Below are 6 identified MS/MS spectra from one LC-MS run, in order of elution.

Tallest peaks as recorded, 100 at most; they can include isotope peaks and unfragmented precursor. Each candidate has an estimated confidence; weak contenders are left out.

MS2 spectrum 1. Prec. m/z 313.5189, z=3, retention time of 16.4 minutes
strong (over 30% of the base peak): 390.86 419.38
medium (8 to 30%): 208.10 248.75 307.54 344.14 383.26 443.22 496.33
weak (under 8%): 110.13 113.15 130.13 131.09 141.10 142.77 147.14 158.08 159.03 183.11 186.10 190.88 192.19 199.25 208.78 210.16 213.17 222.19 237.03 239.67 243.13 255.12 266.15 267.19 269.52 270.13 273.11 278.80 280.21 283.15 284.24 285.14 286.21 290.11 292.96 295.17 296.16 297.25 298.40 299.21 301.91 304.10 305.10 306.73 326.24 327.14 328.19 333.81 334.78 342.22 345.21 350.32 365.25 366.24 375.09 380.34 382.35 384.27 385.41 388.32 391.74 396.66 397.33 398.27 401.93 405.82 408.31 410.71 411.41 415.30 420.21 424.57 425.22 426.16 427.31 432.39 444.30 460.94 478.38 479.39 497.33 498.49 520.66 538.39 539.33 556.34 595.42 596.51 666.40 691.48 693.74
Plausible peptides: {"TGNAVLVHK": "99%"}
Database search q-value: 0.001
Fragment ions:
147.14 y1
159.03 b2
222.19 b5(2+)
248.75 y4(2+)
273.11 b3
278.80 b6(2+)
284.24 y2
298.40 y5(2+)
307.54 p-H2O(3+)
326.24 b4-H2O
333.81 y6(2+)
344.14 b4
383.26 y3
384.27 y3+i
390.86 y7(2+)
419.38 y8(2+)
425.22 b5-H2O
426.16 b5-NH3
427.31 b5-NH3+i
443.22 b5
444.30 b5+i
496.33 y4
497.33 y4+i

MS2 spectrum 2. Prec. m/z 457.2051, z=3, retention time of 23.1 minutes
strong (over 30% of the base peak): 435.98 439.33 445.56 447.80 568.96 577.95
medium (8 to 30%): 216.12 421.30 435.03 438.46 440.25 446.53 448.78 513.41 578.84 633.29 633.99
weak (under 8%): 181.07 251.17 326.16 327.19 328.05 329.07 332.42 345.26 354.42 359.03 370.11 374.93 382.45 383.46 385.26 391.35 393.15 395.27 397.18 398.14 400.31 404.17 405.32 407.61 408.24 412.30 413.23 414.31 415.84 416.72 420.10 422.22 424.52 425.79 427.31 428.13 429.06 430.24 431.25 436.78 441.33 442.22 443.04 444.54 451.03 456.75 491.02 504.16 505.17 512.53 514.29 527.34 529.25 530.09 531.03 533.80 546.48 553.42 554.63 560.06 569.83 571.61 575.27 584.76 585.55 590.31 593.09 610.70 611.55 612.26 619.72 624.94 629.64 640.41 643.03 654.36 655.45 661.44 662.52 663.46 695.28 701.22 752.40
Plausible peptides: {"SQEFSHTEYNK": "85%"}
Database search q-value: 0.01
Fragment ions:
216.12 b2
513.41 y8(2+)
568.96 y9-H2O(2+)
577.95 y9(2+)
654.36 y5

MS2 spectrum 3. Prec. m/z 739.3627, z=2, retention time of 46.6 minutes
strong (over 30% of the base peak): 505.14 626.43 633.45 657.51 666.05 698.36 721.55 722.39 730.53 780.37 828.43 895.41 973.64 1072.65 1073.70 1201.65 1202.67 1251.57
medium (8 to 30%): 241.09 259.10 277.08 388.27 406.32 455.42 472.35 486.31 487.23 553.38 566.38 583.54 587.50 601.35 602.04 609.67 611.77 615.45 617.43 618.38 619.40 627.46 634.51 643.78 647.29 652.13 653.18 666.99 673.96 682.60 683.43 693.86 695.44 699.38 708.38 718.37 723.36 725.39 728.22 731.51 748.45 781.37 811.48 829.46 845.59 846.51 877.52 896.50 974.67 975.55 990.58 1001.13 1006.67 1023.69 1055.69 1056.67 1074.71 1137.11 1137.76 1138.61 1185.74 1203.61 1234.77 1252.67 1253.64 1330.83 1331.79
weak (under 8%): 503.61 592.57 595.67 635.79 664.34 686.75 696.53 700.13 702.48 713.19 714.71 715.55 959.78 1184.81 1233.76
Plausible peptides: {"ILNNQDFKVEEE": "99%"}
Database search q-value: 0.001
Fragment ions:
259.10 y2-H2O
277.08 y2
455.42 b4
487.23 y4-H2O or b8(2+)
505.14 y4
566.38 b5-NH3
626.43 y10(2+)
633.45 y5
634.51 y5+i
666.05 b11(2+)
698.36 b6
699.38 b6+i
730.53 p-H2O(2+)
780.37 y6
781.37 y6+i
828.43 b7-NH3
829.46 b7-NH3+i
895.41 y7
896.50 y7+i
973.64 b8
974.67 b8+i
1072.65 b9
1073.70 b9+i
1201.65 b10
1202.67 b10+i
1251.57 y10
1252.67 y10+i

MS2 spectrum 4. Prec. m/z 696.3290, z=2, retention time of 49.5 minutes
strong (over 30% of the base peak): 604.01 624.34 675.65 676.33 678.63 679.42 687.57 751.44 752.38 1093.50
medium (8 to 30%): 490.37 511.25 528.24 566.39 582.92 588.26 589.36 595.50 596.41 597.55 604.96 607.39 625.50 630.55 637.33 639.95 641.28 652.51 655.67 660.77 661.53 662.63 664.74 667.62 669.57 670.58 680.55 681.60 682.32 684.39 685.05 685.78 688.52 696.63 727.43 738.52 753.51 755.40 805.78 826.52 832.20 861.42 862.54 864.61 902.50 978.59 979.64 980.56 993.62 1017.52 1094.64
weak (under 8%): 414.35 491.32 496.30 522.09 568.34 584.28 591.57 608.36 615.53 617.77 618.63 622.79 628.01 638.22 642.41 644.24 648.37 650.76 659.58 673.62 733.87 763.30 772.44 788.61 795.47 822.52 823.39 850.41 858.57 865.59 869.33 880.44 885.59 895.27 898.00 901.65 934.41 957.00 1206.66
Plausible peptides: {"ANIDNINFDEAR": "99%"}
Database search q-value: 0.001
Fragment ions:
414.35 b4
490.37 y4
491.32 y4+i
511.25 b5-NH3
528.24 b5
604.01 y10(2+)
624.34 b6-NH3
625.50 b6-NH3+i
637.33 y5
638.22 y5+i
641.28 b6
642.41 b6+i
687.57 p-H2O(2+)
738.52 b7-NH3
751.44 y6
752.38 y6+i
755.40 b7
864.61 y7
865.59 y7+i
885.59 b8-NH3
902.50 b8
978.59 y8
979.64 y8+i
1017.52 b9
1093.50 y9
1094.64 y9+i
1206.66 y10

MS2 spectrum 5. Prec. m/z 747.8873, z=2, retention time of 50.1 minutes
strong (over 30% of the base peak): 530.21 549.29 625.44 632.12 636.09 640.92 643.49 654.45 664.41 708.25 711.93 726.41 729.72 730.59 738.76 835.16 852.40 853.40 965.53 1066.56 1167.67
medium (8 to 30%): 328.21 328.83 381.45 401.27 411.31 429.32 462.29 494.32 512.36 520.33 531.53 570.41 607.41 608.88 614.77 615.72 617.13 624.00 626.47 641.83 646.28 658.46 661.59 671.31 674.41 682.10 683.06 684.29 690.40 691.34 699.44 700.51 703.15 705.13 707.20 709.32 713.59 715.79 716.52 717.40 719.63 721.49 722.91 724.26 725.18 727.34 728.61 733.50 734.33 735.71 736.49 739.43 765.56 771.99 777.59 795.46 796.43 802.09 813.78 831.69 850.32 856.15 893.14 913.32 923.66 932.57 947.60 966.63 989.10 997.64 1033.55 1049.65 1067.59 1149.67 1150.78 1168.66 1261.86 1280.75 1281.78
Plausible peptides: {"TLITTLTSDSNNSK": "99%"}
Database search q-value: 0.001
Fragment ions:
328.21 b3
411.31 b4-H2O
429.32 b4
462.29 y4
512.36 b5-H2O
549.29 y5
625.44 b6-H2O
626.47 b6-H2O+i
640.92 y12(2+)
643.49 b6
664.41 y6
734.33 y7-NH3
738.76 p-H2O(2+)
852.40 y8
853.40 y8+i
965.53 y9
966.63 y9+i
1033.55 b10
1066.56 y10
1067.59 y10+i
1167.67 y11
1168.66 y11+i
1280.75 y12
1281.78 y12+i

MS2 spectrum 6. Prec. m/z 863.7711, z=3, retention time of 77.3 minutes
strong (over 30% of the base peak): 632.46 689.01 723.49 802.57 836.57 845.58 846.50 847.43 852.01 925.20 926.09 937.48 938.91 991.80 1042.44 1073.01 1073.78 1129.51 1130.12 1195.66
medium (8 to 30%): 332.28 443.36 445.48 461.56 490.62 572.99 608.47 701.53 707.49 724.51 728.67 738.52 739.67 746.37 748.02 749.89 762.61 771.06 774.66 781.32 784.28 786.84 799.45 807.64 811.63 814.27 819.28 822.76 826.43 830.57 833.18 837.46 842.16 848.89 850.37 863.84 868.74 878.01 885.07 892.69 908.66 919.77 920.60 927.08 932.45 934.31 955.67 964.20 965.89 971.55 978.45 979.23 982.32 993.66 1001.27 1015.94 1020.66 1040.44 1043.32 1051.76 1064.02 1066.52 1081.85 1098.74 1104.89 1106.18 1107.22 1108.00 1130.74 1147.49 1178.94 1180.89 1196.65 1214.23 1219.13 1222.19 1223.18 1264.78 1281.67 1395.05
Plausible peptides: {"YVLIAM(+15.99)GSVTETIEETIDYLNAK": "99%"}
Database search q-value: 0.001; From protein: Pyruvate:ferredoxin oxidoreductase (porA_2, A0A9Q7SUT6)
Fragment ions:
332.28 y3
445.48 y4
608.47 y5
632.46 b12-H2O(2+)
689.01 b13-H2O(2+)
707.49 b6
723.49 y6
724.51 y6+i
762.61 b14(2+)
836.57 y7
837.46 y7+i
920.60 y8-NH3
925.20 b17-H2O(2+)
934.31 b17(2+)
937.48 y8
991.80 b18(2+)
1066.52 y9
1073.01 b19(2+)
1129.51 b20(2+)
1195.66 y10
1196.65 y10+i
1222.19 b22(2+)
1281.67 b12

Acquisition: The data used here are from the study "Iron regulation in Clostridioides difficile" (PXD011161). The sample analysed here came from Clostridioides difficile 050-P50-2011. Peptides were generated by digestion with trypsin. Spectra from LTQ Orbitrap Elite, fragmentation method CID. Fragment m/z values are accurate only to about 0.5.